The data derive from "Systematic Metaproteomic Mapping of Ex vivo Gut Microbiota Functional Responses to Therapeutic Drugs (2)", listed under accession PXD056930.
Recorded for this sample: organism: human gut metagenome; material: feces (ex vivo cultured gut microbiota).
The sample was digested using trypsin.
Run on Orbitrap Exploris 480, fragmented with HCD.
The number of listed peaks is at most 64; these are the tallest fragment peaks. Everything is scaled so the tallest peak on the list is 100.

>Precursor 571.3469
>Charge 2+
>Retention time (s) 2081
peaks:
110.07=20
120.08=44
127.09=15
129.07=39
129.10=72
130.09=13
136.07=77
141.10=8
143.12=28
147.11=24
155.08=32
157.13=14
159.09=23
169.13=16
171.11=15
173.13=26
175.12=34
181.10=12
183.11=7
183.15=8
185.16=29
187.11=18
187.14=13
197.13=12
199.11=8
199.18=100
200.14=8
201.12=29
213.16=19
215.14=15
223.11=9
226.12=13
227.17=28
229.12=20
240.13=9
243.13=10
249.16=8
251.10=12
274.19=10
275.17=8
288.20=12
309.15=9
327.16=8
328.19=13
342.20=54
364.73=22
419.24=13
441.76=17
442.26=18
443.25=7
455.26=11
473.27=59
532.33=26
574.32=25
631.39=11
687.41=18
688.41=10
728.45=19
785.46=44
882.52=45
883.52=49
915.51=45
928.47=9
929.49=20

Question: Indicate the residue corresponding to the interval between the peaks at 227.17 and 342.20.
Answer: A residue mass of 115.03, that of aspartate (D), matches the observed gap of 115.03.

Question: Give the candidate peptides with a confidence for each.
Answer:
#1 LIDILTPTQK: very strong, 99%

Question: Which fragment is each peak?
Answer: 129.10 (y1-H2O), 130.09 (y1-NH3), 147.11 (y1), 199.18 (a2), 227.17 (b2), 275.17 (y2), 309.15 (internal PTQ-H2O), 327.16 (internal PTQ), 342.20 (b3), 443.25 (internal DILT), 473.27 (y4), 574.32 (y5), 915.51 (y8)
Likely co-fragmented peptide: GAEPGPVLMLR, charge 2, m/z 570.32; its peaks: 129.07 (b2), 175.12 (y1), 288.20 (y2), 419.24 (y3), 532.33 (y4), 631.39 (y5), 728.45 (y6), 785.46 (y7), 882.52 (y8)